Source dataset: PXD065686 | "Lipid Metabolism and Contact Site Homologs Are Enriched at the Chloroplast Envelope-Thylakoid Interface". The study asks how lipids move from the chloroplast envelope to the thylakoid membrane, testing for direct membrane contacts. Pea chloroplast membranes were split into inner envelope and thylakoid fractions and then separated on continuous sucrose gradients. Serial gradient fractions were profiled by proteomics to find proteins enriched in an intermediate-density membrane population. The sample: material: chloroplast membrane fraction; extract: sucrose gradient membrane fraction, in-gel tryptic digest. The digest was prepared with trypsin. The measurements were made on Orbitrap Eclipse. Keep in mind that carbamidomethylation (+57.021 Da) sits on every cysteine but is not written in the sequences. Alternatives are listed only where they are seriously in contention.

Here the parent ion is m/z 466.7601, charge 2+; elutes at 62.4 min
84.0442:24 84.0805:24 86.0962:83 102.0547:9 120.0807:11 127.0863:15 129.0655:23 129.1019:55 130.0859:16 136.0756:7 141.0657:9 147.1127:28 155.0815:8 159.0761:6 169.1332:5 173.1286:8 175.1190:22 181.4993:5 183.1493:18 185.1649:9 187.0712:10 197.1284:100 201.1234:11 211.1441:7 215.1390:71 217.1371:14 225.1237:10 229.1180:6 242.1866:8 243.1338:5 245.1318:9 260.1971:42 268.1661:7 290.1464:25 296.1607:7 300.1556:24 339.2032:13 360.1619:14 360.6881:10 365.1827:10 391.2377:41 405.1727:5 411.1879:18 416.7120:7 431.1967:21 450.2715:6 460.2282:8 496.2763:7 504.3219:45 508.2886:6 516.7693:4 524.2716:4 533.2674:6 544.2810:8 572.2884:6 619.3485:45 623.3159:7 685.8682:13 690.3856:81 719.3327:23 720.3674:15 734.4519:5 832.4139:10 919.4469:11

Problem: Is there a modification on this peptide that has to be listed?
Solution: No, none to report.

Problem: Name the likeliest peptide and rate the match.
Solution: EIADIMLK, 0.99

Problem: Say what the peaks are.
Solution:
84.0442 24 imm E-H2O
84.0805 24 imm K-NH3
86.0962 83 imm L/I
102.0547 9 a1
120.0807 11 none
127.0863 15 none
129.0655 23 none
129.1019 55 y1-H2O
130.0859 16 y1-NH3
136.0756 7 none
141.0657 9 none
147.1127 28 y1
155.0815 8 none
159.0761 6 int AD-CO
169.1332 5 none
173.1286 8 none
175.1190 22 none
181.4993 5 none
183.1493 18 none
185.1649 9 none
187.0712 10 int AD
197.1284 100 none
201.1234 11 int DI-CO
211.1441 7 none
215.1390 71 a2
217.1371 14 int IM-CO
225.1237 10 b2-H2O
229.1180 6 int DI
242.1866 8 y2-H2O
243.1338 5 b2
245.1318 9 int IM
260.1971 42 y2
268.1661 7 none
290.1464 25 none
296.1607 7 b3-H2O
300.1556 24 int IAD
339.2032 13 none
360.1619 14 int DIM
360.6881 10 none
365.1827 10 none
391.2377 41 y3
405.1727 5 none
411.1879 18 b4-H2O
416.7120 7 none
431.1967 21 int ADIM
450.2715 6 none
460.2282 8 none
496.2763 7 none
504.3219 45 y4
508.2886 6 none
516.7693 4 none
524.2716 4 b5-H2O
533.2674 6 none
544.2810 8 none
572.2884 6 none
619.3485 45 y5
623.3159 7 none
685.8682 13 none
690.3856 81 y6
719.3327 23 none
720.3674 15 none
734.4519 5 none
832.4139 10 none
919.4469 11 none
Further peaks fit a co-eluting peptide: VGPLKPLQISLGEKDDR (4+, m/z 467.02): y1 175.1190, y2 290.1464, y3 405.1727, y4 533.2674, y6 719.3327, y7 832.4139, y8 919.4469